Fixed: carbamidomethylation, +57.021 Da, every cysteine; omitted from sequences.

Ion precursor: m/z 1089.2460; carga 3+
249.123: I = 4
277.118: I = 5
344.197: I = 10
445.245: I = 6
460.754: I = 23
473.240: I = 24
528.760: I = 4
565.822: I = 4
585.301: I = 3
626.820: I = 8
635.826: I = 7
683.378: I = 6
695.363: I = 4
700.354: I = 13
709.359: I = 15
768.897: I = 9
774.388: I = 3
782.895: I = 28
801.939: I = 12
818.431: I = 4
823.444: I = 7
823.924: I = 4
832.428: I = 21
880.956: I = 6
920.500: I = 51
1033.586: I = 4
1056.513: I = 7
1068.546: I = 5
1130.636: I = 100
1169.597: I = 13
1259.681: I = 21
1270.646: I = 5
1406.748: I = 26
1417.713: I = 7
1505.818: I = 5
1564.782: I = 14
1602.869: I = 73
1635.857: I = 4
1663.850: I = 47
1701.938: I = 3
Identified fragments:
823.44,y6
920.50,y7 +P
460.75,y7++
1033.59,y8 +L
1130.64,y9 +P
565.82,y9++
1259.68,y10 +E
1406.75,y11 +F
1505.82,y12 +V
1602.87,y13 +P
801.94,y13++
1701.94,y14 +V
1056.51,b9
528.76,b9++
1169.60,b10 +I
585.30,b10++
1270.65,b11 +T
635.83,b11++
1417.71,b12 +F
709.36,b12++
1564.78,b13 +F
782.90,b13++
1663.85,b14 +V
832.43,b14++
880.96,b15++ +P
1068.55,b18++ +VFE
695.36,y11-NH3++
626.82,b11-H2O++
700.35,b12-H2O++
774.39,b13-NH3++
1635.86,a14
249.12,internal TF
277.12,internal FE
344.20,internal FVP
473.24,internal PVFE
683.38,internal PVFEPL
Matches:
  AKYAQDEHLITFFVPVFEPLPPQYFIR, 99%
Chemical formula: C160H229N35O39
Calculated monoisotopic mass: 3264.7012 Da
Precursor error: +4.6 ppm
Share of listed intensity explained: 96%
Bond coverage: 13 of 26
From protein: U5 small nuclear ribonucleoprotein 200 kDa helicase (SNRNP200, O75643)
Residues: 1243-1269
Organism: Homo sapiens
Order not fixed by the main ion series: A1-L9, P22-R27

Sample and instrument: Biological source: Homo sapiens. Sample details: strain: HEK293T; material: cells; treatment: MAGED2 wild type bait; genotype: MAGED2 wild type. Cleavage enzyme: trypsin. Fragmentation = HCD.